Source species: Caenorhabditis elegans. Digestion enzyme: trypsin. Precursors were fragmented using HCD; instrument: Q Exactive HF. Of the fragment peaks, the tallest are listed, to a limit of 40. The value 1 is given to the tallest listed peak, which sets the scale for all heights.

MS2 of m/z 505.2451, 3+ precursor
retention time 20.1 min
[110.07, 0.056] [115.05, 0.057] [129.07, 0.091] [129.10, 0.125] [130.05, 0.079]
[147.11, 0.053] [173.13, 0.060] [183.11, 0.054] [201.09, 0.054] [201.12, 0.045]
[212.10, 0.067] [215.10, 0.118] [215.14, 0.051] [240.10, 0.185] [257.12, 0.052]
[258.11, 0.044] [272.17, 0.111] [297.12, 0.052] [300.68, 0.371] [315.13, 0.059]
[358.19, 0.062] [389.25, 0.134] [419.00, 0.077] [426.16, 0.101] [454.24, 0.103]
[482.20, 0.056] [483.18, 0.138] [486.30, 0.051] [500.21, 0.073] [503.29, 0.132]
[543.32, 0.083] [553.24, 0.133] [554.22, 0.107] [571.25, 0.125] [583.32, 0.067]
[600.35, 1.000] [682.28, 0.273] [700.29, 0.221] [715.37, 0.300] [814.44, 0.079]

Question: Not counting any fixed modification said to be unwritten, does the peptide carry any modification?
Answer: Yes, it is modified: a diglycine remnant of ubiquitin on K12.

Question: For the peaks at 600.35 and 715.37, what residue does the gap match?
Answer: With a residue mass of 115.03, aspartate (D) matches the gap of 115.02.

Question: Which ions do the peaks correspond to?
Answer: internal GG at 115.05; internal GA at 129.07; y1-H2O at 129.10; y1 at 147.11; internal AE at 201.09; internal PN at 212.10; internal VD at 215.10; b2-NH3 at 240.10; b2 at 257.12; internal QE at 258.11; internal QEG-H2O at 297.12; y4^2 at 300.68; internal QEG at 315.13; y5^2 at 358.19; y2 at 389.25; b4-NH3 at 426.16; internal PNK[+114.0429] at 454.24; b5-H2O at 482.20; b5-NH3 at 483.18; b5 at 500.21; y3 at 503.29; b6-H2O at 553.24; b6-NH3 at 554.22; b6 at 571.25; y4-NH3 at 583.32; y4 at 600.35; b7-H2O at 682.28; b7 at 700.29; y5 at 715.37; y6 at 814.44

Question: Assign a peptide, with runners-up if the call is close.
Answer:
* QQEGGAEVDPNK[+114.0429]K (0.99)

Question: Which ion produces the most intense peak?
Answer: m/z 600.35, ion y4, the last 4 residues (PNKK), charge 1+.

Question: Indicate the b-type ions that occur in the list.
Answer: b2, b5, b6 and b7.

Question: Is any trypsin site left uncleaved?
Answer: No site was missed.